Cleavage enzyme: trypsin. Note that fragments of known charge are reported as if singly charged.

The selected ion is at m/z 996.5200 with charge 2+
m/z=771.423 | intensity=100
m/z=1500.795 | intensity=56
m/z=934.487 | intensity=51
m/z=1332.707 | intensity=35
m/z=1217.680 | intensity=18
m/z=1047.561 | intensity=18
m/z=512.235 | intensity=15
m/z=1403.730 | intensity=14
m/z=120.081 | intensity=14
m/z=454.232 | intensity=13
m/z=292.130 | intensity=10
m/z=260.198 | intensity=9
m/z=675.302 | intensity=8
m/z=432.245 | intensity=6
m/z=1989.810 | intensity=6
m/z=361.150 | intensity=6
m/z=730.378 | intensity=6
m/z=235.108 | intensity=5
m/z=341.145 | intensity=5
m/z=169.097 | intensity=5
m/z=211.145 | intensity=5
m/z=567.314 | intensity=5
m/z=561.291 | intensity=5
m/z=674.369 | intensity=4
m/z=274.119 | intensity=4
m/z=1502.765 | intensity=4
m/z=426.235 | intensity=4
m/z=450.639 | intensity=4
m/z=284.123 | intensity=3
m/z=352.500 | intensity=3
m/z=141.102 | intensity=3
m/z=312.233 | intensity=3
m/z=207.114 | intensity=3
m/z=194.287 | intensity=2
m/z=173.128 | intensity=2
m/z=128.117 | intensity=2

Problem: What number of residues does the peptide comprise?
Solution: Its length is 19 residues.

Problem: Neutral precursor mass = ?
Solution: 1991.025 Da, found by subtracting 1.00728 from the m/z and multiplying the difference by 2.

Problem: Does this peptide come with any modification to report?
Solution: Yes, as follows: deamidation on N8.

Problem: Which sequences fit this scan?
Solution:
* LSFGSPAN[Deamidated]GIIYPLEGDLK (prob. 99%)

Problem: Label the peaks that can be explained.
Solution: 120.081 F immonium, 141.102 internal PA-CO, 169.097 internal PA, 173.128 a_2, 207.114 internal SF-CO, 211.145 internal PL, 235.108 internal SF, 260.198 y_2, 274.119 internal SFG-H2O, 284.123 internal PAN[Deamidated], 292.130 internal SFG, 341.145 internal PAN[Deamidated]G, 432.245 y_4, 454.232 internal PAN[Deamidated]GI, 512.235 internal PLEGD, 561.291 y_5, 567.314 internal PAN[Deamidated]GII, 674.369 y_6, 771.423 y_7, 934.487 y_8, 1047.561 y_9, 1217.680 y_11, 1332.707 y_12, 1403.730 y_13, 1500.795 y_14

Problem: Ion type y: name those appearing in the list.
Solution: y2, y4, y5, y6, y7, y8, y9, y11, y12, y13 and y14.

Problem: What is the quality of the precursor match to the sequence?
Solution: With a calculated m/z of 996.5199, the error comes to +0.1 ppm.

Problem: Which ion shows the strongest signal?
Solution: That peak, m/z 771.423, is y_7: the last 7 residues (PLEGDLK), charge 1+.

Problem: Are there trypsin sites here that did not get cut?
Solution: None were missed.